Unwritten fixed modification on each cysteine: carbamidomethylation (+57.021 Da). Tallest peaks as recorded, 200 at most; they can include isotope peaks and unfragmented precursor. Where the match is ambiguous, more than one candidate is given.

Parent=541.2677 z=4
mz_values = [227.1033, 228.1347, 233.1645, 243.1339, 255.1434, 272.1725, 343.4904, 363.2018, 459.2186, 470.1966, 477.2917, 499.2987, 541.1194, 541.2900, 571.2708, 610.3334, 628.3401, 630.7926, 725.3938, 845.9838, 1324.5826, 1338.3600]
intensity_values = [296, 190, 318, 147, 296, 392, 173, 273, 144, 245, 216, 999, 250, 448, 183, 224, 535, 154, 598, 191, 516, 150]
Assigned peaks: 272.1725 [y2 +PR], 499.2987 [y4 +NL], 628.3401 [y5 +E], 725.3938 [y6 +P], 363.2018 [y6^2+], 470.1966 [b8^2+], 1324.5826 [b13], 255.1434 [y2-NH3], 610.3334 [y5-H2O], 227.1033 [internal-PE], 228.1347 [internal-NL], 243.1339 [internal-EI]
Best match: M[Oxidation]EIHGM[Oxidation]AHITGGGLPENLPR
Reliability: 90%
Molecular formula: C91H148N28O29S2
Calculated mass: 2161.0408 Da
Error: +0.4 ppm
Bonds covered: 6 of 19
Observed mass: 2161.042 Da
Stretches of unproven order: M1-H8, I9-G13, N17-L18, P19-R20

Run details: The study's record names Synechococcus sp. and Picosynechococcus sp. PCC 7002. Experimental condition: strain: PCC 7002; material: cells; medium: A+ medium, 37 °C, continuous light; treatment: biotin-phenol 2.5 mM 30 min then H2O2 10 mM 1 min (APEX2 labelling); extract: streptavidin enrichment of biotinylated proteins, on-bead trypsin digest. The sample was digested using trypsin. Run on Q Exactive HF-X. The software merged each recognised isotope cluster into one peak at charge 1.